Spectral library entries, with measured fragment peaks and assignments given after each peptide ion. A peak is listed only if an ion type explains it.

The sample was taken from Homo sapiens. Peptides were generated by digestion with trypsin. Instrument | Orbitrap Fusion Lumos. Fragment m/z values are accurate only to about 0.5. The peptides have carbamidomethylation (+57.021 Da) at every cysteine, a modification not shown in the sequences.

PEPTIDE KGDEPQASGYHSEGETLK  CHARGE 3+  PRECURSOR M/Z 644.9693
-----
301.15: 0.20 <b3>,
430.20: 0.19 <b4>,
450.79: 0.40 <y8 2+>,
547.24: 0.18 <y5>,
585.89: 0.31 <b11 2+>,
627.30: 0.18 <a6>,
629.62: 0.20 <b12 2+>,
693.78: 0.13 <b13 2+>,
726.24: 0.15 <b7>,
752.47: 1.00 <y14 2+>,
763.32: 0.79 <y7>,
764.27: 0.30 <y7 isotope>,
787.09: 0.46 <b15 2+>,
807.95: 0.18 <y15-H2O 2+>,
828.57: 0.46 <b16-H2O 2+>,
837.55: 0.37 <b16 2+>,
874.52: 0.19 <y16 2+>,
894.06: 0.28 <b17 2+ or y17-H2O 2+>,
900.35: 0.33 <y8>,
902.76: 0.34 <y17 2+>,
1033.38: 0.41 <b10>,
1034.40: 0.27 <b10 isotope>,
1207.46: 0.17 <y11>
-----
Chance of being right: 0.99

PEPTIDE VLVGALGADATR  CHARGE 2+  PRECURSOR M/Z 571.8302
-----
175.00: 0.27 <y1>,
185.15: 1.00 <a2>,
213.11: 0.90 <b2>,
341.19: 0.26 <a4>,
553.14: 0.46 <b6>,
562.51: 0.44 <p-H2O 2+>,
590.32: 0.68 <y6>,
703.29: 0.42 <y7>,
768.31: 0.27 <a9>,
831.37: 0.72 <y9>,
930.34: 0.95 <y10>,
931.27: 0.67 <y10 isotope>
-----
Chance of being right: 0.99